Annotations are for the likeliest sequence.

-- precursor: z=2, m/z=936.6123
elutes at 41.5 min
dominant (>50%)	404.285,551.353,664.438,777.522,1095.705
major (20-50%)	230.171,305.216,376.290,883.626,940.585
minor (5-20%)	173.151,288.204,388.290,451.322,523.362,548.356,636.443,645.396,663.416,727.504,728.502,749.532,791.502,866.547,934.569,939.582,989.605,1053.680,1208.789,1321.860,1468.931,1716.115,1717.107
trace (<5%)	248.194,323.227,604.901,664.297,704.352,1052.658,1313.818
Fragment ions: y1 +K[+304.2071] 451.322; y2 +K[+304.2071] 883.626; y4 +PD 1095.705; y4 2+ 548.356; y5 +L 1208.789; y5 2+ 604.901; y7 +FL 1468.931; b1 +[+304.2071]-V 404.285; b2 +F 551.353; b3 +L 664.438; b4 +L 777.522; b6 +PD 989.605; a1 376.290; a2 523.362; a3 636.443; a4 749.532; internal PDK[+304.2071] 645.396; whole tag 305.216
ID: [+304.2071]-VFLLPDK[+304.2071]K[+304.2071], very strong
Mods: a TMTpro tag on the N-terminus, a TMTpro tag on K7 and a TMTpro tag on K8
Chemical formula: C71[13C]21H153N13[15N]6O20
Precursor error: +1.8 ppm
Explained intensity: 72%
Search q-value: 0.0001
Precursor neutral mass: 1871.210 Da

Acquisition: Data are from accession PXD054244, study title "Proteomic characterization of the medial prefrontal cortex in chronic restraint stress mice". The sample originates from Mus musculus. The sample: material: medial prefrontal cortex. Enzymatic digestion was performed using trypsin. The instrument in this experiment was Orbitrap Fusion Lumos.